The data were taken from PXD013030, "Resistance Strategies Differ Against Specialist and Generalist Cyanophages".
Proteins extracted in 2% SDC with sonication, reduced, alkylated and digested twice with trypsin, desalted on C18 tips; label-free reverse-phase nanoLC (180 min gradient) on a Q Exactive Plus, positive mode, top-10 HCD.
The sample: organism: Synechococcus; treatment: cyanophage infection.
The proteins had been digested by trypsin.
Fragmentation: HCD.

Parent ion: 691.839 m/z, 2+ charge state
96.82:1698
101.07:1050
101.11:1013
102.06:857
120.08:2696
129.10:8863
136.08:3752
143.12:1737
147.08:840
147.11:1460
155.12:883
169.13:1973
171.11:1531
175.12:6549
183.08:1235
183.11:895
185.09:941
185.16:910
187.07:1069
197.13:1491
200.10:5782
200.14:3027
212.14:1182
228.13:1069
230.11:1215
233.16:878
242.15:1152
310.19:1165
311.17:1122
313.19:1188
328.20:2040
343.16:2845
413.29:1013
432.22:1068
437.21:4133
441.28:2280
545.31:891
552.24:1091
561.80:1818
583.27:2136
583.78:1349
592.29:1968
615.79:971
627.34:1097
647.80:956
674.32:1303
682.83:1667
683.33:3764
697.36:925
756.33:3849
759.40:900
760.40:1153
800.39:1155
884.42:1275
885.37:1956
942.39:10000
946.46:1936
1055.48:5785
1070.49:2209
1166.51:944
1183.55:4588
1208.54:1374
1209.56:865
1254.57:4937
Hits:
1) KAQLGEGFDFDR | 99%
Calculated mass: 1381.6626 Da | Cleavages seen: 9 of 11 | Neutral mass: 1381.663 Da
Assigned peaks: y(1) 175.12; y(3) 437.21; y(4) 552.24; y(6) 756.33; y(7) 885.37; y(8) 942.39; y(9) 1055.48; y(11) 1254.57; b(2) 200.14; b(3) 328.20; b(4) 441.28; b(6) 627.34; b(9) 946.46; b(11) 1208.54; y(10)-NH3 1166.51; y(10)-H2O^2 583.27; b(2)-NH3 183.11; b(3)-H2O 310.19; b(3)-NH3 311.17; a(1) 101.11; a(4) 413.29; prec-H2O^2 682.83; prec-NH3^2 683.33; int(LG-CO) 143.12; int(LG) 171.11; int(GE) 187.07; int(AQ) 200.10; int(QL) 242.15; int(AQL) 313.19; imm(Q) 101.07; imm(E) 102.06; imm(F) 120.08